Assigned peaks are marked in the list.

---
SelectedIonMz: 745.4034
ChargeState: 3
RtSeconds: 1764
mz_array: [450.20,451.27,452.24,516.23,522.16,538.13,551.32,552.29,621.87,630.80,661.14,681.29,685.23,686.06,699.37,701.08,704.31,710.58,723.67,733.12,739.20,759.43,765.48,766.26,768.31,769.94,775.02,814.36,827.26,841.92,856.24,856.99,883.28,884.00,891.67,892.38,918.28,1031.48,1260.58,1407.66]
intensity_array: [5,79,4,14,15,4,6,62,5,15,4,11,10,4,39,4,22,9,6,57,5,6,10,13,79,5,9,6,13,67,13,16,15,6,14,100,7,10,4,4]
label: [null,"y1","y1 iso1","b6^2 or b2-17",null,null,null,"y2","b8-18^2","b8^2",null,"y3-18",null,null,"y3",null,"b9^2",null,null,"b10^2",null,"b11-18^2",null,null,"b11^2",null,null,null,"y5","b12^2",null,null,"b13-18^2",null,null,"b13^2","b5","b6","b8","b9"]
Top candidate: [+304.2054]-EVQEQINDFGAFTK[+304.2054] (secure, 99%)
Formula: C86[13C]14H156N24[15N]2O31
Calculated monoisotopic mass: 2233.1840 Da
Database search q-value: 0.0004
From protein: Nucleolar protein 56 (NOP56, Q12460)
Protein positions: 33-46
Species: Saccharomyces cerevisiae
Neutral mass: 2233.188 Da
Residues the ladder does not order: E1-Q5, N7-D8

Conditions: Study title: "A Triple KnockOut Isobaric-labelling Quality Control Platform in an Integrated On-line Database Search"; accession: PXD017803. The sample was taken from Saccharomyces cerevisiae. For digestion, trypsin was used. Precursors were fragmented using CID. Fragment masses are of low resolution, good to about 0.5 m/z.